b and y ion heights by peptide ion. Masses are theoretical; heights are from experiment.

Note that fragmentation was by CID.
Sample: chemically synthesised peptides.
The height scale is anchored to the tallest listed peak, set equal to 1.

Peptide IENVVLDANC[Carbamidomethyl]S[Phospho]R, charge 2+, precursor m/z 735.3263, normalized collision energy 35
243.134		0.07 b2,
342.117		0.05 y2,
357.177		0.18 b3,
401.631		0.02 y6²⁺,
456.245		0.39 b4,
458.173		0.10 y7²⁺,
502.148		0.07 y3,
555.314		0.49 b5,
557.242		0.08 y9²⁺,
614.263		0.22 y10²⁺,
616.191		0.27 y4,
668.398		0.45 b6,
687.228		0.96 y5,
783.425		0.16 b7,
802.255		0.86 y6,
854.462		0.15 b8,
915.339		1.00 y7,
968.505		0.06 b9,
1014.407		0.80 y8,
1113.476		0.09 y9,
1128.535		0.02 b10,
1227.519		0.08 y10,
1295.534		0.02 b11

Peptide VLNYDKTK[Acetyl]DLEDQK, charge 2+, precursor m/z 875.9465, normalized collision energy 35
275.171		0.16 y2,
327.203		0.08 b3,
390.198		0.10 y3,
490.266		0.06 b4,
519.241		0.14 y4,
560.288		0.02 b9²⁺,
573.804		0.05 y9²⁺,
605.293		0.08 b5,
631.317		0.05 y10²⁺,
632.325		0.55 y5,
681.351		0.01 b11²⁺,
712.849		0.12 y11²⁺,
733.388		0.07 b6,
738.864		0.04 b12²⁺,
747.352		0.25 y6,
769.870		0.52 y12²⁺,
802.894		0.04 b13²⁺,
826.412		0.18 y13²⁺,
834.436		0.14 b7,
917.457		0.17 y7,
1004.541		0.14 b8,
1018.505		0.42 y8,
1119.568		0.62 b9,
1146.600		0.29 y9,
1232.652		0.12 b10,
1261.627		0.25 y10,
1361.695		0.14 b11,
1424.690		0.10 y11,
1476.722		1.00 b12,
1538.733		0.08 y12,
1604.780		0.07 b13

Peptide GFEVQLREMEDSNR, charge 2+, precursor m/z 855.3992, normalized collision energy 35
334.140		0.04 b3,
376.194		0.48 y3,
433.208		0.01 b4,
491.221		0.14 y4,
518.727		0.01 y8²⁺,
575.269		0.02 y9²⁺,
610.292		0.03 b10²⁺,
620.263		0.04 y5,
639.299		0.02 y10²⁺,
674.351		0.02 b6,
688.833		0.42 y11²⁺,
751.304		0.13 y6,
753.354		0.03 y12²⁺,
826.888		0.03 y13²⁺,
830.452		0.09 b7,
880.346		0.11 y7,
959.495		0.09 b8,
1090.535		0.06 b9,
1219.578		0.23 b10,
1334.604		1.00 b11,
1421.637		0.02 b12,
1535.679		0.08 b13

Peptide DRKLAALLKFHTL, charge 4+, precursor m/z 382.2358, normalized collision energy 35
132.102		0.06 y1,
185.608		0.04 y3²⁺,
200.619		0.02 b3²⁺,
233.150		0.08 y2,
253.490		0.02 y6³⁺,
257.161		0.11 b4²⁺,
259.142		0.02 y4²⁺,
272.135		0.03 b2,
292.679		0.03 b5²⁺,
323.190		0.02 y5²⁺,
328.198		0.05 b6²⁺,
337.222		0.03 b9³⁺,
338.543		0.05 y9³⁺,
370.208		0.02 y3,
384.740		0.04 b7²⁺,
386.245		0.02 b10³⁺,
400.230		0.17 b3,
418.936		0.04 y11³⁺,
431.931		0.53 b11³⁺,
436.274		0.03 y7²⁺,
441.282		0.15 b8²⁺,
465.614		1.00 b12³⁺,
470.970		0.01 y12³⁺,
471.792		0.99 y8²⁺,
505.329		0.05 b9²⁺,
507.311		0.12 y9²⁺,
513.314		0.04 b4,
517.277		0.08 y4,
563.853		0.02 y10²⁺,
584.352		0.03 b5,
627.900		0.03 y11²⁺,
645.372		0.03 y5,
647.393		0.03 b11²⁺,
655.389		0.02 b6,
697.917		0.01 b12²⁺,
768.473		0.03 b7

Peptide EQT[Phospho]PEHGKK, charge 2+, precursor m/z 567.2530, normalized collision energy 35
235.148		0.03 y4²⁺,
258.108		0.09 b2,
275.208		0.06 y2,
332.229		0.20 y3,
348.195		0.04 y6²⁺,
401.642		0.03 b6²⁺,
430.153		0.03 b7²⁺,
438.702		0.17 y7²⁺,
439.122		0.34 b3,
469.288		0.45 y4,
494.200		0.26 b8²⁺,
502.732		0.33 y8²⁺,
536.175		0.37 b4,
598.331		0.02 y5,
665.218		0.10 b5,
695.383		1.00 y6,
802.277		0.06 b6,
859.298		0.03 b7,
876.398		0.07 y7,
987.393		0.14 b8,
1004.456		0.01 y8

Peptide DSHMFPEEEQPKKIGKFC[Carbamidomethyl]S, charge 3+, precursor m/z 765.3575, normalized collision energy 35
266.081		0.02 y2,
340.125		0.13 b3,
356.178		0.03 y6²⁺,
413.149		0.03 y3,
471.166		0.13 b4,
484.273		0.02 y8²⁺,
532.800		0.05 y9²⁺,
541.244		0.01 y4,
596.829		0.03 y10²⁺,
598.265		0.05 y5,
615.740		0.02 b10²⁺,
618.234		0.19 b5,
661.350		0.13 y11²⁺,
664.267		0.03 b11²⁺,
711.349		0.08 y6,
715.287		0.07 b6,
725.872		0.10 y12²⁺,
728.314		0.07 b12²⁺,
790.393		0.03 y13²⁺,
792.362		0.02 b13²⁺,
839.444		1.00 y7,
844.329		0.03 b7,
848.904		0.02 b14²⁺,
912.453		0.97 y15²⁺,
941.462		0.05 b16²⁺,
967.539		0.03 y8,
973.372		0.12 b8,
977.974		0.71 y16²⁺,
1014.996		0.03 b17²⁺,
1046.503		0.05 y17²⁺,
1064.592		0.09 y9,
1102.415		0.05 b9,
1230.473		0.03 b10